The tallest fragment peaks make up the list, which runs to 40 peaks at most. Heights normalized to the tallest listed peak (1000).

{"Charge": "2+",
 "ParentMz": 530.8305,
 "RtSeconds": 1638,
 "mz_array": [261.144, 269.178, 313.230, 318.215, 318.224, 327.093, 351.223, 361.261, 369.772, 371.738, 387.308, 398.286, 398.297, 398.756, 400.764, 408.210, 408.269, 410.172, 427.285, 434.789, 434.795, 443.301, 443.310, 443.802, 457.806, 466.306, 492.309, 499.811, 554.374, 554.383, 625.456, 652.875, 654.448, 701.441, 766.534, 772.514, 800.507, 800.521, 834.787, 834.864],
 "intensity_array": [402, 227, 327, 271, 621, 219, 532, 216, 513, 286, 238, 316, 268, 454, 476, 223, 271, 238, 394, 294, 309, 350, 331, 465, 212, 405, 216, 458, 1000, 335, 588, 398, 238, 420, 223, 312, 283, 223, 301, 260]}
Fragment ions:
y2	261.144
y3	408.210
b5	554.374
b7	800.507
b7^2	400.764
b4-18	408.269
b5-17^2	269.178
b6-18^2	318.224
a7	772.514
Candidate sequences:
#1 RGVLKVFLE (prob. 0.80)
Precursor neutral mass: 1059.646 Da

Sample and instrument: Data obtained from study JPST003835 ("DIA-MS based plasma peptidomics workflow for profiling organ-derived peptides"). Sample origin: Mus musculus. Sample details: material: plasma; extract: endogenous peptide extract. Data were acquired on peptides that had not been treated with a protease. The mass spectrometer used for acquisition was timsTOF HT.